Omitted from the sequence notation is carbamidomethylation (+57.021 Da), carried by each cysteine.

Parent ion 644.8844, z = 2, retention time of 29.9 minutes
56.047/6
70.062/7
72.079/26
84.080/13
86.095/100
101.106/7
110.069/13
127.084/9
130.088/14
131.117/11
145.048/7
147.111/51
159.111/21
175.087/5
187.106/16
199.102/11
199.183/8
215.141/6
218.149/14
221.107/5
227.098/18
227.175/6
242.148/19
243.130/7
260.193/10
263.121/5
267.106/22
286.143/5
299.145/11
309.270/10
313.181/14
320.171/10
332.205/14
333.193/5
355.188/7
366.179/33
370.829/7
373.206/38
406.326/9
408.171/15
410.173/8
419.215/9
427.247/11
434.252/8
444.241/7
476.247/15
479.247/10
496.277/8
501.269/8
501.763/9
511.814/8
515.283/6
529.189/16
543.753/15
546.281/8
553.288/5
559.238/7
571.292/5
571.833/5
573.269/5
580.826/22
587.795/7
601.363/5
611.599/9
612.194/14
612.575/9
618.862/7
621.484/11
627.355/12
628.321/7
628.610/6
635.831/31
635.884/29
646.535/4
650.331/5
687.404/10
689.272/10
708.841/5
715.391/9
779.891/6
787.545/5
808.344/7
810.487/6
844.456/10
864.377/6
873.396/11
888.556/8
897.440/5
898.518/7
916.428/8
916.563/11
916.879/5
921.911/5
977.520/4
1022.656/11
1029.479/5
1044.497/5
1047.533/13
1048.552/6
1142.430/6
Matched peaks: 72.08 is immonium V | 84.08 is immonium K-17 | 86.10 is immonium L/I | 101.11 is immonium K | 110.07 is immonium H | 130.09 is y1-17 | 147.11 is y1 | 267.11 is b2 | 333.19 is y6-17(2+) | 366.18 is b3 | 373.21 is y3 | 571.83 is b10(2+) | 635.88 is precursor-18(2+) | 888.56 is a8 | 916.56 is b8 | 1022.66 is y9
Sequence: EHVIKPVIPEK
Assignment confidence: likely
Not ruled out: HEVIKPVIPEK - unlikely
Observed mass: 1287.754 Da

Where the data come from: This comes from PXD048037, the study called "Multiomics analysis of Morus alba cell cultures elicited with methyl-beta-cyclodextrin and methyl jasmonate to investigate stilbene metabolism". Taxonomy: Morus alba. Sample details: material: suspension culture cells; extract: total protein, phenol extraction, tryptic digest. Proteins were digested with trypsin. Spectra were recorded on 6550 iFunnel Q-TOF LC/MS using CID fragmentation.